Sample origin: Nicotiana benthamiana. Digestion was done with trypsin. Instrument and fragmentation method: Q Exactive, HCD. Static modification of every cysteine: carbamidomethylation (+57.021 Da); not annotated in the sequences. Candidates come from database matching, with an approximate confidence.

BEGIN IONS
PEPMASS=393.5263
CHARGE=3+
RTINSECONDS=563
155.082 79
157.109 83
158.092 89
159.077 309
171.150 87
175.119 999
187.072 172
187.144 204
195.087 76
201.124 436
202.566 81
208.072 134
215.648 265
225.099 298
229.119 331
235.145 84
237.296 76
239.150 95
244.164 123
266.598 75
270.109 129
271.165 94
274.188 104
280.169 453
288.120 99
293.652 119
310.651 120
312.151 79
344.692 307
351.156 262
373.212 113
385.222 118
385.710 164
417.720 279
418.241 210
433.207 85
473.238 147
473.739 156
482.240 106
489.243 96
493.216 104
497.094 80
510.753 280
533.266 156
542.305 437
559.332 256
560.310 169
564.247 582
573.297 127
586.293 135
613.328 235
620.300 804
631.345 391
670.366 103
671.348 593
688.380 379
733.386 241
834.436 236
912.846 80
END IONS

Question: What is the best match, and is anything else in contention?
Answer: GTGETISDKDR [99%]

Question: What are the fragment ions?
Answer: 157.109 (y1-H2O); 158.092 (y1-NH3); 159.077 (b2); 175.119 (y1); 270.109 (int. TGE-H2O); 288.120 (int. TGE); 310.651 (y5++); 417.720 (y7++); 418.241 (y3); 473.238 (y8-H2O++); 473.739 (y8-H2O++ isotope); 482.240 (y8++); 510.753 (y9++); 533.266 (y4); 620.300 (y5); 733.386 (y6); 834.436 (y7)

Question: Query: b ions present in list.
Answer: b2.

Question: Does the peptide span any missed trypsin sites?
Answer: 1, on the C-terminal side of K9.

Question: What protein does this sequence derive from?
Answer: MIP1.1a (MIP1, U5HUF9), residues 199 to 209; the same sequence is also encoded elsewhere (other genes: 2).